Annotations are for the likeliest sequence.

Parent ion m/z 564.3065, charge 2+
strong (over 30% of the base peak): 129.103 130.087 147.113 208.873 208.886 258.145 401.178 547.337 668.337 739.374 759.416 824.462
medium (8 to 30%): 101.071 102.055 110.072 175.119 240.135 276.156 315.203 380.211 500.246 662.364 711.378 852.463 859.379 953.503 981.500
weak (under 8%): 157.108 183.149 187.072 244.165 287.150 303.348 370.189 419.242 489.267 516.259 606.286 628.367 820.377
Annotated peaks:
mz,ion
102.055,immonium E
129.103,y1-H2O
130.087,y1-NH3
147.113,y1
240.135,int PAA
258.145,y2-H2O
276.156,y2
370.189,b7 2+
401.178,b3
500.246,b4
628.367,y6
668.337,b6
711.378,a7
739.374,b7
824.462,a8
852.463,b8
953.503,y9-H2O
981.500,b9
First choice: REDVPAAIEK (very high)
Chemical formula: C48H82N14O17
Mass error: +0.2 ppm
Matched intensity: 59%
Backbone bonds with an ion: 6 of 9
Neutral mass: 1126.598 Da
Order not fixed by the main ion series: R1-D3, P5-A6

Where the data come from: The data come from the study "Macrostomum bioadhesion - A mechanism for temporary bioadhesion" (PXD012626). organism=Macrostomum lignano. The sample: strain: DV1; material: tail tissue; extract: deglycosylated. Protease for the digest: trypsin. The instrument in this experiment was Q Exactive; ions were fragmented by HCD.